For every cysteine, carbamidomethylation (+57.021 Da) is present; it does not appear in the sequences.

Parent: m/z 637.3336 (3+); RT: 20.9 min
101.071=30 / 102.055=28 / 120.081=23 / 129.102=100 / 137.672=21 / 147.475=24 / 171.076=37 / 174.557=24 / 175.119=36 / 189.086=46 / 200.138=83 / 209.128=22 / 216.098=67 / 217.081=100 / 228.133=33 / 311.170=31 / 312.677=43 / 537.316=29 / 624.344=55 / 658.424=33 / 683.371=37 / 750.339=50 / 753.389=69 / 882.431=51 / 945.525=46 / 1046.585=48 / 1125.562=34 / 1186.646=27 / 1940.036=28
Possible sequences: {"TDSQILKELEESSFRK": 0.90}
Modifications: none
Elemental formula: C82H136N22O30
Error: -0.2 ppm
Share of listed intensity explained: 49%
Bonds covered: 6 of 15
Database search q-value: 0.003
Source protein: Insulin receptor (INSR, P06213)
Residues: 715-730
Taxon: Homo sapiens
Precursor neutral mass: 1908.979 Da
Residues the ladder does not order: T1-D2, S3-I5, L6-L9, S13-K16
Fragment assignments: 101.071 imm. Q, 102.055 imm. E, 120.081 imm. F, 129.102 y1-18, 189.086 a2, 217.081 b2, 312.677 y5(2+), 537.316 y4, 624.344 y5, 683.371 y11(2+), 753.389 y6, 882.431 y7

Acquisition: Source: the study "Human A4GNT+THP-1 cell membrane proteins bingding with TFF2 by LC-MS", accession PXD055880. This one is from Homo sapiens. Digest: trypsin. Acquisition details: instrument Q Exactive HF, fragmentation HCD.